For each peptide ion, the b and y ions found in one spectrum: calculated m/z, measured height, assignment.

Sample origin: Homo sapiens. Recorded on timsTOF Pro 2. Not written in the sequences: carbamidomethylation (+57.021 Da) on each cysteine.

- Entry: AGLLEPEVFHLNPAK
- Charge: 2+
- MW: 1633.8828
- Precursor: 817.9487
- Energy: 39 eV
Mass  RelativeIntensity  assignment
242.150  435  b(3)
315.203  892  y(3)
355.234  585  b(4)
429.246  250  y(4)
484.277  400  b(5)
679.389  385  y(6)
710.372  271  b(7)
809.440  507  b(8)
826.457  243  y(7)
925.525  678  y(8)
956.509  300  b(9)
1054.568  464  y(9)
1151.621  999  y(10)
1206.652  335  b(11)
1280.663  350  y(11)
1320.695  200  b(12)

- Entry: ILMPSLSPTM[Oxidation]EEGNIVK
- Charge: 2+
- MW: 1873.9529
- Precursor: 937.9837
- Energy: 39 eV
Mass  RelativeIntensity  assignment
227.175  743  b(2)
358.216  794  b(3)
542.301  525  b(5)
655.385  999  b(6)
659.372  346  y(6)
742.417  653  b(7)
788.415  679  y(7)
839.470  538  b(8)
940.517  756  b(9)
1133.551  435  y(10)
1220.583  141  y(11)
1517.752  397  y(14)

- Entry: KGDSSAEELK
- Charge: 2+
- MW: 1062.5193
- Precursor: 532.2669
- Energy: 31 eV
Mass  RelativeIntensity  assignment
260.197  217  y(2)
301.151  125  b(3)
388.183  110  b(4)
389.239  56  y(3)
475.215  48  b(5)
518.282  55  y(4)
546.252  52  b(6)
589.319  71  y(5)
675.294  171  b(7)
676.351  89  y(6)
763.383  148  y(7)
804.337  600  b(8)
878.410  72  y(8)
917.421  368  b(9)
935.432  999  y(9)

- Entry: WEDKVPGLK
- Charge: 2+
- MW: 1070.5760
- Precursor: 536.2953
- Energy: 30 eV
Mass  RelativeIntensity  assignment
316.129  254  b(2)
414.271  999  y(4)
431.156  487  b(3)
513.340  319  y(5)
559.251  237  b(4)
641.434  139  y(6)
658.320  131  b(5)
755.372  82  b(6)
756.461  651  y(7)
812.394  250  b(7)
885.504  225  y(8)
925.478  98  b(8)